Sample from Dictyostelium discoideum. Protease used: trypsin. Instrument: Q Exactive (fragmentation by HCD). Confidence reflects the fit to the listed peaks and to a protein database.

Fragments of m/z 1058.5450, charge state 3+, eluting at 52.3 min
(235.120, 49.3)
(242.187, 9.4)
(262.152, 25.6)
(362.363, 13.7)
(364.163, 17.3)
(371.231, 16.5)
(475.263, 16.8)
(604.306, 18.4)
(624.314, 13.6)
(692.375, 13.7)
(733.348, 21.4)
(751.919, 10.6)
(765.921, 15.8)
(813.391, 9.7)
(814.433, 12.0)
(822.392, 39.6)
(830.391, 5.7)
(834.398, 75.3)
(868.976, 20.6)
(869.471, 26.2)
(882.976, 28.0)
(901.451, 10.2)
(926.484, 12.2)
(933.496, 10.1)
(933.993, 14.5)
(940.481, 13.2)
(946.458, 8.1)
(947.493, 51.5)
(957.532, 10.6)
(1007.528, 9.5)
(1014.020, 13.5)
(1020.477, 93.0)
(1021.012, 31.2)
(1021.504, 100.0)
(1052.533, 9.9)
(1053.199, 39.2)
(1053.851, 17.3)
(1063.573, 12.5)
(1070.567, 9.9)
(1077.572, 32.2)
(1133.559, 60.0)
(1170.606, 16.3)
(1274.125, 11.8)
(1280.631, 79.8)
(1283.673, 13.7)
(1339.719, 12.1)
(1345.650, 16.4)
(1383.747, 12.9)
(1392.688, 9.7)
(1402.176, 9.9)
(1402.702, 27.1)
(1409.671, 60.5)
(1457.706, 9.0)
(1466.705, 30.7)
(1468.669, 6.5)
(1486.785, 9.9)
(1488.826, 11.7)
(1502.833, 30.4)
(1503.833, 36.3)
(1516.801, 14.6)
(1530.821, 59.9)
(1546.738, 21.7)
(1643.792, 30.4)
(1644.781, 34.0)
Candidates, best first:
* IKELE[Methyl]SSRPVETFPHEFLWTEEVNSR (highly likely, 85%)
Formula: C143H217N37O45
Calculated monoisotopic mass: 3172.5829 Da
Mass error: +9.5 ppm
Share of listed intensity explained: 70%
Backbone bonds with an ion: 18 of 25
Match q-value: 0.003
Source protein: PH domain-containing protein DDB_G0275795 (DDB_G0275795, Q1ZXL0)
Residues: 568-593
Species: Dictyostelium discoideum
Measured neutral mass: 3172.613 Da
Residues the ladder does not order: I1-K2, S6-R8, P9-E11, V23-N24, S25-R26
Fragment assignments: 262.152 (y2), 475.263 (y4), 604.306 (y5), 733.348 (y6), 834.398 (y7), 1020.477 (y8), 1133.559 (y9), 1280.631 (y10), 1409.671 (y11), 1546.738 (y12), 1643.792 (y13), 822.392 (y13²⁺), 946.458 (y15²⁺), 1274.125 (y21²⁺), 1345.650 (y22²⁺), 1402.176 (y23²⁺), 1466.705 (y24²⁺), 242.187 (b2), 371.231 (b3), 957.532 (b8), 1383.747 (b12), 692.375 (b12²⁺), 1530.821 (b13), 765.921 (b13²⁺), 814.433 (b14²⁺), 882.976 (b15²⁺), 947.493 (b16²⁺), 1021.012 (b17²⁺), 1077.572 (b18²⁺), 1170.606 (b19²⁺), 813.391 (y13-H2O²⁺), 1457.706 (y24-H2O²⁺), 1502.833 (a13), 1052.533 (prec-H2O³⁺), 235.120 (internal PH), 364.163 (internal PHE), 624.314 (internal PHEFL), 1503.833 (a13 isotope)